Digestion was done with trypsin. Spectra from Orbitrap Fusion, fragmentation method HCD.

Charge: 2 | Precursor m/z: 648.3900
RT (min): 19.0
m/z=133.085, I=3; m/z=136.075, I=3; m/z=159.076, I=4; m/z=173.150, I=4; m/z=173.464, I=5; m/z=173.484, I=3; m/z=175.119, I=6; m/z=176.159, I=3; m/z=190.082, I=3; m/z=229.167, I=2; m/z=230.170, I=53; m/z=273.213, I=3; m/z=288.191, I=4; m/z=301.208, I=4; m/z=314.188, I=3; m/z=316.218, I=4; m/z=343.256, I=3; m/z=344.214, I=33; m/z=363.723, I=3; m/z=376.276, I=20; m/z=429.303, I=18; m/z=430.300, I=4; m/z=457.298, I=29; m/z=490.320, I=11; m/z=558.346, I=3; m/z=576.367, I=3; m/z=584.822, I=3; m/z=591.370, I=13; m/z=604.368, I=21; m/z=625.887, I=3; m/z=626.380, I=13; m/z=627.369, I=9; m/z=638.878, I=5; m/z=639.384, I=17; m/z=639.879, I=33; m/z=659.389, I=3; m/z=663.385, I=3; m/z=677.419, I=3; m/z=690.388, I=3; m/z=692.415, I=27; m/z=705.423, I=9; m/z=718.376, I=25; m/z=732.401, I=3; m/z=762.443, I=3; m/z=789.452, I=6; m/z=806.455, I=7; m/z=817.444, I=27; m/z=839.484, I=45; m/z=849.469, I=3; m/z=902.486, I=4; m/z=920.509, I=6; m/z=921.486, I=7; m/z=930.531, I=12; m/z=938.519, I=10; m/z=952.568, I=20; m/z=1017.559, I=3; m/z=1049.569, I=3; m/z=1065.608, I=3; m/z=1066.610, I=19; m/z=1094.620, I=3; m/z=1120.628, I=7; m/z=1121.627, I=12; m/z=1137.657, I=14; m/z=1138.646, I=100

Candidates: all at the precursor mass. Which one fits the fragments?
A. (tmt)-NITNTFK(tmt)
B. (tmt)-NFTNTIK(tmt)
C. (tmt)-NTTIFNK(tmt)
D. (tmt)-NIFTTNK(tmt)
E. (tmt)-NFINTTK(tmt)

Candidate D. For the b and y ions, the match counts are 7 for A, 4 for B, 7 for C, 12 for D and 6 for E.

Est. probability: 99%
Assignments: 230.170 is whole tag | 316.218 is a(1) | 344.214 is b(1) | 376.276 is y(1) | 429.303 is a(2) | 457.298 is b(2) | 490.320 is y(2) | 576.367 is a(3) | 591.370 is y(3) | 604.368 is b(3) | 639.384 is prec-H2O++ | 639.879 is prec-NH3++ | 677.419 is a(4) | 692.415 is y(4) | 705.423 is b(4) | 806.455 is b(5) | 839.484 is y(5) | 902.486 is b(6)-H2O | 920.509 is b(6) | 952.568 is y(6)